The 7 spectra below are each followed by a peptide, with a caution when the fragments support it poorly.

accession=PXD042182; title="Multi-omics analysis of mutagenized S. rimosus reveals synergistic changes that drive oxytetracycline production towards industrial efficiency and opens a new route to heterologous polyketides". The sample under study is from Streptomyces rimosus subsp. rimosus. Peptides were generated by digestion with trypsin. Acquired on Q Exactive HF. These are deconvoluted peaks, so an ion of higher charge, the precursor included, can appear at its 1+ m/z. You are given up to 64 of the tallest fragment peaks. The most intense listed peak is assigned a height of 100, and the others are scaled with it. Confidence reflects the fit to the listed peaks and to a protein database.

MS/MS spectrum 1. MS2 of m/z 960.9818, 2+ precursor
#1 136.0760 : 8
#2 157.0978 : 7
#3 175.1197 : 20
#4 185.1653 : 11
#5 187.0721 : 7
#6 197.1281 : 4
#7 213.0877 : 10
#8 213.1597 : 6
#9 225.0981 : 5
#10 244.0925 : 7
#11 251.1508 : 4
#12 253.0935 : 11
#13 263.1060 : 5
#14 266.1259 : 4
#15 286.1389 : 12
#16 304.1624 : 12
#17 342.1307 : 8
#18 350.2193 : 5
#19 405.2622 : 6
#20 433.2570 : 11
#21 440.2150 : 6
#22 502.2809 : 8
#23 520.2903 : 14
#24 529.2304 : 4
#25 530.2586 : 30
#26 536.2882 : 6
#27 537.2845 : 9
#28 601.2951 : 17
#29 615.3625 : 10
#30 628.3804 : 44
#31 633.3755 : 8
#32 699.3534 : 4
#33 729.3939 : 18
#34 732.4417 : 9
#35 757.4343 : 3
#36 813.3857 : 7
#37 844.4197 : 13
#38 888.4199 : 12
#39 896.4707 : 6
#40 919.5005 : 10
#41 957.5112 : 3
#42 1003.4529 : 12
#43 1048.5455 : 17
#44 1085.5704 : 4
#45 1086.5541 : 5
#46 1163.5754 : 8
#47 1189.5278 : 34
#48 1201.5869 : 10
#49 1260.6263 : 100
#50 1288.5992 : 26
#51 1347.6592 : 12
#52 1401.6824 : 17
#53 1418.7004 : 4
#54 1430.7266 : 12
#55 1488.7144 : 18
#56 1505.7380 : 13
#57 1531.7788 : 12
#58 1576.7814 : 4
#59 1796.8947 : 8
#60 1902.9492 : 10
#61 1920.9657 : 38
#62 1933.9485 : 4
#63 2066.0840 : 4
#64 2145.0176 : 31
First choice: (+26.02)-LGVHSLVWDEAQEAQGR
Confidence in the match: fair, 75%
Assignments:
mz,ion
175.1197,y1
197.1281,b2
405.2622,a4
433.2570,b4
502.2809,b5-H2O
520.2903,b5
615.3625,b6-H2O
633.3755,b6
732.4417,b7
813.3857,y14++
888.4199,y8
1003.4529,y9
1189.5278,y10
1288.5992,y11
1401.6824,y12
1488.7144,y13
1920.9657,precursor

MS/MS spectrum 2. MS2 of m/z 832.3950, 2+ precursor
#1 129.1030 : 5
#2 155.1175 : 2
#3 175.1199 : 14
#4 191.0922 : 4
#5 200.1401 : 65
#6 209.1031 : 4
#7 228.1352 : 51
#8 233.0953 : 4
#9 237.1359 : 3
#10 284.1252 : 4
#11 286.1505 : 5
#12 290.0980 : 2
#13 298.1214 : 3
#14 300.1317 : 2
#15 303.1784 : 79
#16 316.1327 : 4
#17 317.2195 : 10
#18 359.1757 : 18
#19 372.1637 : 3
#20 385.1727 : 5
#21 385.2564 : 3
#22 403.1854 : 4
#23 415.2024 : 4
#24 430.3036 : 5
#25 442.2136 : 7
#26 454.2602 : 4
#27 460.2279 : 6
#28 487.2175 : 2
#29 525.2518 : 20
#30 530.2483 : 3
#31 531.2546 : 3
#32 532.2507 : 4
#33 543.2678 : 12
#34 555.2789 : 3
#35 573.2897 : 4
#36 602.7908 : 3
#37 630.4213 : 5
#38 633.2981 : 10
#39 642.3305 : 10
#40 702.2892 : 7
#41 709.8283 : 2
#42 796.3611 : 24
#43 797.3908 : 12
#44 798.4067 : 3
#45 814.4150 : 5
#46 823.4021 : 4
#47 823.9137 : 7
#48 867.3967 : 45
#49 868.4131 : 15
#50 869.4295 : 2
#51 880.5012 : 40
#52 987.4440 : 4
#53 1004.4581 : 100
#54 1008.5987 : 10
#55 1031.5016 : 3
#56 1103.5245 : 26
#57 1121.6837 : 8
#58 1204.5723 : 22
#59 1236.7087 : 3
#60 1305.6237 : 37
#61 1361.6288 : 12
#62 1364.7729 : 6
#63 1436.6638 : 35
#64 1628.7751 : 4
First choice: (+57.02)-GLMTTVHAYTNDQR
Confidence in the match: fair, 70%
Assignments:
mz,ion
175.1199,y1
200.1401,a2
209.1031,HA internal
228.1352,b2
233.0953,MT internal
237.1359,VH internal
286.1505,y2-NH3
303.1784,y2
359.1757,b3
442.2136,b4-H2O
460.2279,b4
532.2507,y4
602.7908,y10++
633.2981,y5
642.3305,b6-H2O
709.8283,y12-H2O++
796.3611,y6
823.4021,precursor-H2O++
867.3967,y7
1004.4581,y8
1031.5016,b9
1103.5245,y9
1204.5723,y10
1305.6237,y11
1361.6288,b12
1436.6638,y12

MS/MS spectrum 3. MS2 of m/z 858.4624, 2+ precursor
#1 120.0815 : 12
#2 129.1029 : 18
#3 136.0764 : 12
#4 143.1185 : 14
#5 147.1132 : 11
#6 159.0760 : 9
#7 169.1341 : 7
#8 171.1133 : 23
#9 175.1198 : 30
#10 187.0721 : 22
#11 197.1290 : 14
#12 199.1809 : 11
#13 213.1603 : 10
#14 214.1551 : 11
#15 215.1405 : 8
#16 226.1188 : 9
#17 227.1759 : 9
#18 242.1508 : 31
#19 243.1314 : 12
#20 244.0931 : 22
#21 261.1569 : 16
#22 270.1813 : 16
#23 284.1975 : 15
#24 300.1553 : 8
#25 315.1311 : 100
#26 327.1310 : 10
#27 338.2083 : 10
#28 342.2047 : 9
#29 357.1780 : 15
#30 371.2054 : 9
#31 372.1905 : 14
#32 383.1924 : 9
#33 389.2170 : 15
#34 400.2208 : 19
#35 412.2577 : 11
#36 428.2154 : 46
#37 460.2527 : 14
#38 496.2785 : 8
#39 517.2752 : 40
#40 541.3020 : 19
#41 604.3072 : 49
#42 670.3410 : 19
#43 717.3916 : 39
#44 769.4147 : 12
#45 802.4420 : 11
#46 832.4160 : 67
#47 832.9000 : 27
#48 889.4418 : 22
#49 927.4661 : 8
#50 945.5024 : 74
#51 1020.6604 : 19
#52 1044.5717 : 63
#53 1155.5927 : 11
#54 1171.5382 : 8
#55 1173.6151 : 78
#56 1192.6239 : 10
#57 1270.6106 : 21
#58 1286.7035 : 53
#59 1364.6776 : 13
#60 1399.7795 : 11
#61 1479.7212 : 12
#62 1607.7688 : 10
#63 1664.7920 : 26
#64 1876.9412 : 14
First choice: ADQLLEVLDLSGAQNK via the M+2 peak
Confidence in the match: good, 90%
Theoretical neutral mass: 1712.8945 Da; Matched intensity: 68%; Source protein: Daunorubicin/doxorubicin resistance ATP-binding protein DrrA (drrA6, A0ABY3YZZ7); Position in protein: 144-159
Assignments:
mz,ion
129.1029,y1-H2O
147.1132,y1
159.0760,a2
187.0721,b2
199.1809,LL-CO internal
213.1603,VL internal
214.1551,QL-CO internal
227.1759,LL internal
242.1508,QL internal
244.0931,DQ internal
261.1569,y2
315.1311,b3
342.2047,LEV internal
357.1780,DQL internal
371.2054,y3-H2O
372.1905,y3-NH3
389.2170,y3
400.2208,a4
428.2154,b4
460.2527,y4
517.2752,y5
541.3020,b5
604.3072,y6
670.3410,b6
717.3916,y7
769.4147,b7
832.4160,y8
945.5024,y9
1044.5717,y10
1173.6151,y11
1286.7035,y12
1399.7795,y13

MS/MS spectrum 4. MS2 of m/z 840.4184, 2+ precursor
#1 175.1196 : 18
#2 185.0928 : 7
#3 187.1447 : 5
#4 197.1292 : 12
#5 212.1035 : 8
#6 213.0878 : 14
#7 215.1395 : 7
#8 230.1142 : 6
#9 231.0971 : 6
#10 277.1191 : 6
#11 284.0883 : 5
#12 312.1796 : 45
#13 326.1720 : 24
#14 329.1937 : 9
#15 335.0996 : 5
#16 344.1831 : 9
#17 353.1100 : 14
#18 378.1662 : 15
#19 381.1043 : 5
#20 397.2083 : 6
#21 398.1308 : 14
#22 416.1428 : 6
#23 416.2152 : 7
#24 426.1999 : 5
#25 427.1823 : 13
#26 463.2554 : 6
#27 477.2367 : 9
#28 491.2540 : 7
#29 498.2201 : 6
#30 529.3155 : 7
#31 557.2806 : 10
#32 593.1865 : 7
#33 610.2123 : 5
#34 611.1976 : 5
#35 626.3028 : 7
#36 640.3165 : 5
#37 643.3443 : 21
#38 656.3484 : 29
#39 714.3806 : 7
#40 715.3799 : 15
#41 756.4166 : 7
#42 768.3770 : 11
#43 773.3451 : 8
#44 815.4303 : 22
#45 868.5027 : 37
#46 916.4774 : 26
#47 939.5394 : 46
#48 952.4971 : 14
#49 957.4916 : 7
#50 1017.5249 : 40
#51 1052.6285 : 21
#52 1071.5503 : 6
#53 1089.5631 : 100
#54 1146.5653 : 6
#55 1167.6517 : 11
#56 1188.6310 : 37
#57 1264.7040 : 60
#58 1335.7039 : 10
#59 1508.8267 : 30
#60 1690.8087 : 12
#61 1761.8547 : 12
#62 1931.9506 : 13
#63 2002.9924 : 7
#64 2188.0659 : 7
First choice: EN(+0.98)GNPDLALVVNNGPR
Confidence in the match: good, 95%
Theoretical neutral mass: 1678.8275 Da; Matched intensity: 32%; Source protein: Arginine biosynthesis bifunctional protein ArgJ (argJ, A0ABY3ZCK8); Position in protein: 20-35
Assignments:
mz,ion
175.1196,y1
284.0883,b3-H2O
326.1720,PDL internal
329.1937,y3
397.2083,PDLA internal
398.1308,b4-H2O
416.1428,b4
557.2806,y5
610.2123,b6-H2O
611.1976,b6-NH3
656.3484,y6
868.5027,y8
939.5394,y9
1052.6285,y10
1167.6517,y11
1264.7040,y12

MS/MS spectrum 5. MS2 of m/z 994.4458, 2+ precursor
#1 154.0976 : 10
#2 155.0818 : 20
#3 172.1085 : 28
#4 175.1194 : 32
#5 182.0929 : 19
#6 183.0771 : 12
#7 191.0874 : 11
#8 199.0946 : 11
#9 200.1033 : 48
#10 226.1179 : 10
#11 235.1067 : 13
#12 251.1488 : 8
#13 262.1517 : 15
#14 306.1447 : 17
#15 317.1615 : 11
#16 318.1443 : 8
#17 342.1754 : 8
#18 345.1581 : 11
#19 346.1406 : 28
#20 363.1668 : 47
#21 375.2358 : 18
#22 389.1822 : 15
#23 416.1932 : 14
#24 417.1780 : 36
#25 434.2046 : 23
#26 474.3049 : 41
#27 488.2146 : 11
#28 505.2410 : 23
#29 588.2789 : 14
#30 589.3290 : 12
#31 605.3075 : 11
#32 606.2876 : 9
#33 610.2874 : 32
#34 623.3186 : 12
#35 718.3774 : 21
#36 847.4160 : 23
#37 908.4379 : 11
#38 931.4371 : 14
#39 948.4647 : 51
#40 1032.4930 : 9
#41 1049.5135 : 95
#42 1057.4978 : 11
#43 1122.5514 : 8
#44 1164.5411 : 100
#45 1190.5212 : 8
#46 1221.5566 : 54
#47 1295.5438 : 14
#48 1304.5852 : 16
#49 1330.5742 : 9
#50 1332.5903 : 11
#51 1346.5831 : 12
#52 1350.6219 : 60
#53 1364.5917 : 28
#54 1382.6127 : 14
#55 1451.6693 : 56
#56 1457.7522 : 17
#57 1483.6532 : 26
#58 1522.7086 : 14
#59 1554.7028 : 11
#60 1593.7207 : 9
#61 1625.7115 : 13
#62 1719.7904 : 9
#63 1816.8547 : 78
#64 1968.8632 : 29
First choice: QAYAATW(+31.99)DTTEEDVLSR
Confidence in the match: good, 90%
Theoretical neutral mass: 1986.8807 Da; Matched intensity: 59%; Source protein: Ketoacyl reductase (actIII1, A0ABY3YSU2); Position in protein: 202-218
Assignments:
mz,ion
172.1085,a2
175.1194,y1
182.0929,b2-H2O
183.0771,b2-NH3
200.1033,b2
235.1067,AY internal
262.1517,y2
306.1447,AYA internal
345.1581,b3-H2O
346.1406,b3-NH3
363.1668,b3
375.2358,y3
416.1932,b4-H2O
417.1780,b4-NH3
434.2046,b4
474.3049,y4
488.2146,b5-NH3
505.2410,b5
588.2789,b6-H2O
589.3290,y5
606.2876,b6
718.3774,y6
847.4160,y7
931.4371,y8-NH3
948.4647,y8
1032.4930,y9-NH3
1049.5135,y9
1164.5411,y10
1364.5917,y11-H2O
1382.6127,y11
1483.6532,y12
1554.7028,y13

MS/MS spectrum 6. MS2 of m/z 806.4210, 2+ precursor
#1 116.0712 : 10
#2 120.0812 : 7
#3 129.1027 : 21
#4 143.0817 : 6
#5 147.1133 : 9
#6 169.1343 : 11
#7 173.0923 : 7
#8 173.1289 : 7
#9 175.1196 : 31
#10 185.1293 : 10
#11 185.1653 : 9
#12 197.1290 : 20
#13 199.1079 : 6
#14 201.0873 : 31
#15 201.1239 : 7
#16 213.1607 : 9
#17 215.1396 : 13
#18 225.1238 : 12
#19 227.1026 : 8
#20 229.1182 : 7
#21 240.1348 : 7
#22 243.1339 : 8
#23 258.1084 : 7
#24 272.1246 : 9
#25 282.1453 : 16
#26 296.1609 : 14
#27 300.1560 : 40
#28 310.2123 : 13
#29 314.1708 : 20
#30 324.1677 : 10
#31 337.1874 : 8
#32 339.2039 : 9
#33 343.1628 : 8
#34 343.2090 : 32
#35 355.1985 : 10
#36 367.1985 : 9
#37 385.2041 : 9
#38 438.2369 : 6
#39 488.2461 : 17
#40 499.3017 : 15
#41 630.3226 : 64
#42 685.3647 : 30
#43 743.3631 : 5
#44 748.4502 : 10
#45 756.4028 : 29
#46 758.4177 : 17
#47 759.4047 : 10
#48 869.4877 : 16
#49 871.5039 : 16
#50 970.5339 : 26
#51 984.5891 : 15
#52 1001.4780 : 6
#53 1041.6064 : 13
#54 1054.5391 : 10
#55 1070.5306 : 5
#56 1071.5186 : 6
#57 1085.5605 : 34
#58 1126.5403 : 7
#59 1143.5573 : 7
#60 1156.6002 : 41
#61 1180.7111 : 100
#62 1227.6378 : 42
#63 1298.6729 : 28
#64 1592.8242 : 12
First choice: EALAAADTLAGEGVPAR
Confidence in the match: firm, 99%
Theoretical neutral mass: 1610.8264 Da; Matched intensity: 47%; Source protein: Transketolase 2 (tktB, A0ABY3YVY9); Position in protein: 513-529; Peptide ends: one end was not made by the enzyme
Assignments:
mz,ion
143.0817,AA internal
169.1343,VP-CO internal
173.0923,a2
175.1196,y1
185.1293,AL internal
197.1290,VP internal
201.0873,b2
215.1396,TL internal
258.1084,AAD internal
296.1609,b3-H2O
314.1708,b3
343.1628,GEGV internal
343.2090,y3
367.1985,b4-H2O
438.2369,b5-H2O
499.3017,y5
685.3647,y7
743.3631,b8
756.4028,y8
869.4877,y9
970.5339,y10
1085.5605,y11
1156.6002,y12
1227.6378,y13
1298.6729,y14

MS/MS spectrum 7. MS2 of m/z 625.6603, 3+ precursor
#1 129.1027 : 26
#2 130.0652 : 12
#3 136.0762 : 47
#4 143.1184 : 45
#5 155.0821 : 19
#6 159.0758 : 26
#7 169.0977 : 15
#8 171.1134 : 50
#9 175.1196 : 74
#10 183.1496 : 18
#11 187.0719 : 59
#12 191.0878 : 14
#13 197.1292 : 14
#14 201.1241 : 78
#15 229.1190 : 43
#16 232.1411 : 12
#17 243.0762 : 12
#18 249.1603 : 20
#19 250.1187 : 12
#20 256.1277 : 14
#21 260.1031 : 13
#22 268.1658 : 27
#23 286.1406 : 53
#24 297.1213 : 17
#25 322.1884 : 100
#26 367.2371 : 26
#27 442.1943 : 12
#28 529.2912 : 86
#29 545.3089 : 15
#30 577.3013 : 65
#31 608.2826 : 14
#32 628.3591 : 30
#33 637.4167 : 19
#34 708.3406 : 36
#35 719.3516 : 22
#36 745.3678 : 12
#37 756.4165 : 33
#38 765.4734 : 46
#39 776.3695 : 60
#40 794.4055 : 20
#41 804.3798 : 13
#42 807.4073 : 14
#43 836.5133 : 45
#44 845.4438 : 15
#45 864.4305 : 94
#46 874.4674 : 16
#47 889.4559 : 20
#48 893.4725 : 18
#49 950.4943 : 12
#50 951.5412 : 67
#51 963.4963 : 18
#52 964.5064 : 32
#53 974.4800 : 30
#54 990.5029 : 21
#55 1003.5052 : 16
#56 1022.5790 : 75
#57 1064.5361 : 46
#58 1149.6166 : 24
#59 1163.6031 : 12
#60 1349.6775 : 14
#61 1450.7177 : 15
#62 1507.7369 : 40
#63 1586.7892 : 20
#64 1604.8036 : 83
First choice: GLVPGTADVNGHQVPAWR via the M+1 peak
Confidence in the match: firm, 99%
Theoretical neutral mass: 1872.9595 Da; Matched intensity: 37%; Source protein: Major membrane protein I (mmpI1, A0ABY3YTM6); Position in protein: 375-392
Assignments:
mz,ion
143.1184,a2
171.1134,b2
175.1196,y1
256.1277,PGT internal
268.1658,VPA internal
286.1406,ADV internal
367.2371,b4
442.1943,PGTAD internal
529.2912,y4
628.3591,y5
745.3678,y14-H2O++
756.4165,y6
893.4725,y7
950.4943,y8
963.4963,b11-H2O
964.5064,b11-H2O iso1
1064.5361,y9
1163.6031,y10
1349.6775,y12
1450.7177,y13
1507.7369,y14
1586.7892,y15-H2O
1604.8036,y15